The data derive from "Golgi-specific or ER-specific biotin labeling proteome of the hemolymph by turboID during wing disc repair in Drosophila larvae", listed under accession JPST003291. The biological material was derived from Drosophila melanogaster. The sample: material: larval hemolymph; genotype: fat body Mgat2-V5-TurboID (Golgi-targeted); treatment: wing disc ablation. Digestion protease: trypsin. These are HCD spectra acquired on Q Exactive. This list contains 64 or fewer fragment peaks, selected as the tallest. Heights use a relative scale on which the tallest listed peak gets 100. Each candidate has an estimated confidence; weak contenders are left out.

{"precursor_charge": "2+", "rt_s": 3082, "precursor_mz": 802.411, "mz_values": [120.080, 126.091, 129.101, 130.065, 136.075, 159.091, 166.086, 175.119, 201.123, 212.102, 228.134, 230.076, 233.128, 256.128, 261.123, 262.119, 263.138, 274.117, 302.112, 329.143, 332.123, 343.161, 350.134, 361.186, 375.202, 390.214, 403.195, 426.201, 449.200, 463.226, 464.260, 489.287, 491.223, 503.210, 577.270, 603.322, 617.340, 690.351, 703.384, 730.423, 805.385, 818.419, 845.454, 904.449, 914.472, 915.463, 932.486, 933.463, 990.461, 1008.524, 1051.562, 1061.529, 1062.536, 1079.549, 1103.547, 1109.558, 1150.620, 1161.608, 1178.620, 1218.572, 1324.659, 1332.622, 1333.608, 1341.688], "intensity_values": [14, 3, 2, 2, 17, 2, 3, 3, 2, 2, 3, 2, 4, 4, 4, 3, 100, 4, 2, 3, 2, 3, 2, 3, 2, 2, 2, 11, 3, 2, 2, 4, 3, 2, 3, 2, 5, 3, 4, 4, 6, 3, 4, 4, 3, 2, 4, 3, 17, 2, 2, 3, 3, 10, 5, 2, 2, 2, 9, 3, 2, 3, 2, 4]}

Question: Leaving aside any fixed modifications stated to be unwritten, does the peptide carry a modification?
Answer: No.

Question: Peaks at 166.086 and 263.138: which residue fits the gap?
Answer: Measured gap 97.052 versus residue mass 97.053: a match to proline (P).

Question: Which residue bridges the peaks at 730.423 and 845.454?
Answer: The gap equals 115.031 and corresponds to aspartate (D), which has a residue mass of 115.027.

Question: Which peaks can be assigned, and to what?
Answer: 120.080 -> imm F; 136.075 -> imm Y; 166.086 -> y1; 228.134 -> int VQ; 233.128 -> int YP-CO; 261.123 -> int YP; 262.119 -> int NF; 263.138 -> y2; 332.123 -> int DSF-H2O; 350.134 -> int DSF; 361.186 -> int NFV; 375.202 -> int FVQ; 390.214 -> b3; 426.201 -> y3; 449.200 -> int DSFV; 489.287 -> b4; 617.340 -> b5; 730.423 -> b6; 845.454 -> b7; 914.472 -> b8-H2O; 915.463 -> b8-NH3; 932.486 -> b8; 1051.562 -> a9; 1061.529 -> b9-H2O; 1062.536 -> b9-NH3; 1079.549 -> b9; 1150.620 -> a10; 1161.608 -> b10-NH3; 1178.620 -> b10; 1324.659 -> b11-NH3; 1341.688 -> b11

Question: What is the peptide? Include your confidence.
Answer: KNFVQIDSFVYPF
Certainty: 99%

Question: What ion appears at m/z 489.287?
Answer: Assignment for m/z 489.287: b4, i.e. the first 4 residues (KNFV), charge 1+.

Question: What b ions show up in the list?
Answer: b3, b4, b5, b6, b7, b8, b9, b10 and b11.